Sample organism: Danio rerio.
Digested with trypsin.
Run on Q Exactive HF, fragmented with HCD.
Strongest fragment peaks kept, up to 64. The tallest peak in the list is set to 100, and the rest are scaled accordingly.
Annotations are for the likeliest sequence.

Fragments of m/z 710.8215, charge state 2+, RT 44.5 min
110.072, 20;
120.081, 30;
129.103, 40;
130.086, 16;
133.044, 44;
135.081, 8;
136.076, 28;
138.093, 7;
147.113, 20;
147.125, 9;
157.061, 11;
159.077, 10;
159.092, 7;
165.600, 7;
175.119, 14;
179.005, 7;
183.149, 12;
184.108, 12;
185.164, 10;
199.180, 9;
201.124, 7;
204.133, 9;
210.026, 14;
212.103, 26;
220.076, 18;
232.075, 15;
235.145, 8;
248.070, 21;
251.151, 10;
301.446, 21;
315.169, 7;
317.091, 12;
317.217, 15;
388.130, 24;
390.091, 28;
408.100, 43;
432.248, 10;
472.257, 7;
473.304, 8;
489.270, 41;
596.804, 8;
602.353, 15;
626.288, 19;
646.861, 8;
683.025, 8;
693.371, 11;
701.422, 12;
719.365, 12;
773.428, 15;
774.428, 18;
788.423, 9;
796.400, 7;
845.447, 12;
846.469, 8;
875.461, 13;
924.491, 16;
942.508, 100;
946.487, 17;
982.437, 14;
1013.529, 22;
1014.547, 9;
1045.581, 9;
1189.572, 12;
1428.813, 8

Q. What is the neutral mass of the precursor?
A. The m/z less the proton mass (1.00728), all multiplied by 2, is 1419.628 Da.

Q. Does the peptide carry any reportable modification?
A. Yes, this peptide has carbamidomethylation on C1, carbamidomethylation on C3 and deamidation on N10.

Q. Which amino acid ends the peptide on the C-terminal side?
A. Lysine, written K.

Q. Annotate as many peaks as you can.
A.
942.508  y9
133.044  a1
408.100  b3
489.270  y5
129.103  y1-H2O
390.091  b3-H2O
1013.529  y10
248.070  b2
147.113  y1
626.288  internal PGWIGN(+0.98)
220.076  a2
130.086  y1-NH3
317.217  y3
232.075  internal C(+57.02)A
602.353  y6
845.447  y8
432.248  y4
788.423  y7
159.092  immonium W

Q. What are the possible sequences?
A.
* C(+57.02)SC(+57.02)APGWIGN(+0.98)GIK	0.99